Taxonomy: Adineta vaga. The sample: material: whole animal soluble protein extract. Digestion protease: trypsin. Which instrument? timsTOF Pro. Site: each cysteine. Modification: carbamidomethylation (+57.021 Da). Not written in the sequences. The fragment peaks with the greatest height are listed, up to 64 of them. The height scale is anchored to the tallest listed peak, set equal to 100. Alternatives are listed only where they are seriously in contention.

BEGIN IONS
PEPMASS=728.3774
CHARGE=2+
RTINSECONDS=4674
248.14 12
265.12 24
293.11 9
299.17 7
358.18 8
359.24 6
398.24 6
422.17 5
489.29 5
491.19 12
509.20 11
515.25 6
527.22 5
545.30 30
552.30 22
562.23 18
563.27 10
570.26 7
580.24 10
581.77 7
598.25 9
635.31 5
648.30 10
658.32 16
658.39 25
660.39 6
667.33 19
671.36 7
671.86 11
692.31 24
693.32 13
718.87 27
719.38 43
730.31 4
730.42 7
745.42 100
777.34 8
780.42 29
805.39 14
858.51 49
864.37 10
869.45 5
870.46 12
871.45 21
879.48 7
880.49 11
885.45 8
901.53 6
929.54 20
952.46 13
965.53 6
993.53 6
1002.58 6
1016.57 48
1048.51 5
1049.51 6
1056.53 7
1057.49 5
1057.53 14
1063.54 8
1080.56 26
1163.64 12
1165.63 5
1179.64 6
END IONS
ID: EYFSAISLADIAR
Conf.: 99%
Mods: none
Molecular formula: C66H102N16O21
Calculated mass: 1454.7405 Da
Share of listed intensity explained: 46%
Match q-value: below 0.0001
Order taken from the database: E1-Y2, A9-D10, I11-R13
Fragment annotation: 265.12 -> a2, 293.11 -> b2, 359.24 -> y3, 422.17 -> b3-H2O, 509.20 -> b4-H2O, 527.22 -> b4, 545.30 -> y5, 570.26 -> a5, 580.24 -> b5-H2O, 598.25 -> b5, 658.39 -> y6, 693.32 -> b6-H2O, 719.38 -> precursor-H2O(2+), 745.42 -> y7, 858.51 -> y8, 929.54 -> y9, 1016.57 -> y10, 1163.64 -> y11